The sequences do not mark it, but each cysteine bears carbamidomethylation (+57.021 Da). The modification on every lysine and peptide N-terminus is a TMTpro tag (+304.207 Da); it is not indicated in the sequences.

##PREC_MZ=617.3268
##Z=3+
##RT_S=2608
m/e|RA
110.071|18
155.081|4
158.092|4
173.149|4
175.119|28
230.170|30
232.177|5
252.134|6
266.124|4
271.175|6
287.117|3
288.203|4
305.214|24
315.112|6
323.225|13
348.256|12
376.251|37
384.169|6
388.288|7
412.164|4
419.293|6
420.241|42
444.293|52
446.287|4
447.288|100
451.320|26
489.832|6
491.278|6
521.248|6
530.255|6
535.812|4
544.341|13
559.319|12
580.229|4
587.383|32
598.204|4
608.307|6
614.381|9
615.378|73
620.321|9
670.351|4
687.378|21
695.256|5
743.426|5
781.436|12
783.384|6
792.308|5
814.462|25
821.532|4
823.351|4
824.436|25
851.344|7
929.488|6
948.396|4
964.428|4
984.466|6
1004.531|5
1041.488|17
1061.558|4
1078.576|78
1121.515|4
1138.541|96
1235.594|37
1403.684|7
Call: AAPAPPGCHQN(+0.98)GVIR, probability 99%
Modified residues: deamidation on N11; Calculated monoisotopic mass: 1848.9589 Da; Cleavages seen: 13 of 14; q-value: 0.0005; From protein: Unconventional myosin-Ie (Myo1e, E9Q634); Protein positions: 953-967; Precursor neutral mass: 1848.959 Da
Fragment annotation: 110.071 (Imm-H); 155.081 (int(PG)); 158.092 (y(1)-NH3); 175.119 (y(1)); 252.134 (int(PPG)); 266.124 (int(HQ)); 271.175 (y(2)-NH3); 288.203 (y(2)); 305.214 (intact tag); 315.112 (int(PGC)); 348.256 (a(1)); 376.251 (b(1)); 412.164 (int(PPGC)); 419.293 (a(2)); 444.293 (y(4)); 447.288 (b(2)); 521.248 (y(9)^2+); 544.341 (b(3)); 559.319 (y(5)); 580.229 (int(PGCHQ)); 587.383 (a(4)); 615.378 (b(4)); 670.351 (y(6)-NH3); 687.378 (y(6)); 695.256 (int(PGCHQN(+0.98))); 824.436 (y(7)); 984.466 (y(8)); 1041.488 (y(9)); 1121.515 (y(10)-NH3); 1138.541 (y(10)); 1235.594 (y(11)); 1403.684 (y(13))

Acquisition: Origin (species): Mus musculus. Experimental condition: material: chondrocytes; extract: total protein (unenriched); fraction: 08. Digestion protease: trypsin. MS/MS acquired on Orbitrap Fusion Lumos.